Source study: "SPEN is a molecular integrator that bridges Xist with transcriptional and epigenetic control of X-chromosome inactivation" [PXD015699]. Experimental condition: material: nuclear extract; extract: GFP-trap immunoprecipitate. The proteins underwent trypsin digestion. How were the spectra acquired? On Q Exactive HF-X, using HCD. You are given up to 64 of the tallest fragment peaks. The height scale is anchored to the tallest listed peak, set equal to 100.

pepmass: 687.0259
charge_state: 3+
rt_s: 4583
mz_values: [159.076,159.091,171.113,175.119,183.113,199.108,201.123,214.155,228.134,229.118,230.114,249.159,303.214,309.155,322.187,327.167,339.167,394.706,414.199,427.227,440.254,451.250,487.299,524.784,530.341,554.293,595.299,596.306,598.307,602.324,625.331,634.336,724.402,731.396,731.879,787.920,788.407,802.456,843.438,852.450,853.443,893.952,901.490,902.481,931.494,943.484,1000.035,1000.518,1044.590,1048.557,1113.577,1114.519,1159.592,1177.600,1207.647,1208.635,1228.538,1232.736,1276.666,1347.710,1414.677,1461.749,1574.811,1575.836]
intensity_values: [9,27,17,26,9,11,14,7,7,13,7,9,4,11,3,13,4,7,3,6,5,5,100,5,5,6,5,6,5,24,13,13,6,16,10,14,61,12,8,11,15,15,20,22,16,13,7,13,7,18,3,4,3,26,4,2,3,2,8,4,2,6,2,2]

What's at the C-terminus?
It is arginine (R).

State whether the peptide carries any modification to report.
None.

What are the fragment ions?
175.119 → y1+ +R
303.214 → y2+ +K
487.299 → y4+ +PS
602.324 → y5+ +D
788.407 → y6+ +W
394.706 → y6++
901.490 → y7+ +L
451.250 → y7++
1048.557 → y8+ +F
524.784 → y8++
1177.600 → y9+ +E
1276.666 → y10+ +V
1347.710 → y11+ +A
1461.749 → y12+ +N
787.920 → y13++ +L
902.481 → y15++ +TQ
634.336 → y16+++ +P
159.076 → b2+ +AS
1159.592 → y9-H2O+
843.438 → y14-NH3++
893.952 → y15-NH3++
339.167 → b4-H2O+
228.134 → a3+
171.113 → int AV
199.108 → int PT
201.123 → int VE-CO
229.118 → int VE
230.114 → int TQ
309.155 → int PTQ-H2O
327.167 → int PTQ
414.199 → int SPTQ
427.227 → int QLNA
554.293 → int PTQLN
625.331 → int PTQLNA
159.091 → Imm-W

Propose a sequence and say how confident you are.
ASPTQLNAVEFLWDPSKR
Confidence in the match: 99%
Alternatives: none close